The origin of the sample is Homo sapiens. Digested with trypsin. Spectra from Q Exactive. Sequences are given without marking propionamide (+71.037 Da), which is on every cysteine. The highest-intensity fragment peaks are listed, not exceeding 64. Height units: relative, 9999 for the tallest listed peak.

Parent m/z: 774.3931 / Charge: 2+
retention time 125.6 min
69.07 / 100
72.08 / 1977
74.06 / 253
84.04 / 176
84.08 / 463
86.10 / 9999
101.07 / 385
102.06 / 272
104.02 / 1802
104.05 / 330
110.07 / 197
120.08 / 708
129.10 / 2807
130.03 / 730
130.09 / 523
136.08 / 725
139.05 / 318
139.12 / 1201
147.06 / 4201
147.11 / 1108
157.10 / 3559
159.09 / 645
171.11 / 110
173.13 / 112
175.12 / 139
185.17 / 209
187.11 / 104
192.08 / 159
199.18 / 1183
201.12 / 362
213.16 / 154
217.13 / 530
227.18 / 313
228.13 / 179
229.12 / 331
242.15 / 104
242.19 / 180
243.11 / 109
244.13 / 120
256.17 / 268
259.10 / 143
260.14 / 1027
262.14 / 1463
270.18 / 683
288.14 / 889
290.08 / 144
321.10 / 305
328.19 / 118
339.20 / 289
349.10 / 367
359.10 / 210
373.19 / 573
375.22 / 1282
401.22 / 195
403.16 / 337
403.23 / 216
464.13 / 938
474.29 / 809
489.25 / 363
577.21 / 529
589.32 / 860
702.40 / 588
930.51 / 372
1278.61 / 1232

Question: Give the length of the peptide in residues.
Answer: Number of residues: 12.

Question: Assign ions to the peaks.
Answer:
72.08  imm. V
84.08  imm. K-NH3
86.10  imm. L/I
129.10  a1
130.09  y1-NH3
147.11  y1
157.10  b1
185.17  int. VL-CO
199.18  int. IL-CO
201.12  int. DI-CO
213.16  int. VL
227.18  int. IL
229.12  int. DI
242.19  a2
244.13  y2-H2O
260.14  int. IC-CO
262.14  y2
270.18  b2
288.14  int. IC
290.08  int. CD
321.10  int. CC-CO
328.19  int. LDV
349.10  int. CC
375.22  y3
403.16  int. CDI
464.13  int. CCD
474.29  y4
577.21  int. ICCD
589.32  y5
702.40  y6
930.51  y8
1278.61  y10

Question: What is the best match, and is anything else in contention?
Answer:
  [Carbamyl]-LICCDILDVLDK (confidence 0.90)

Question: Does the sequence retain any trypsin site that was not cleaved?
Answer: Missed cleavages: none.

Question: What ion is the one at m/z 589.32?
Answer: The signal at m/z 589.32 corresponds to y5, namely the last 5 residues (DVLDK), charge 1+.

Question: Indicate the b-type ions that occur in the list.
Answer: b1 and b2.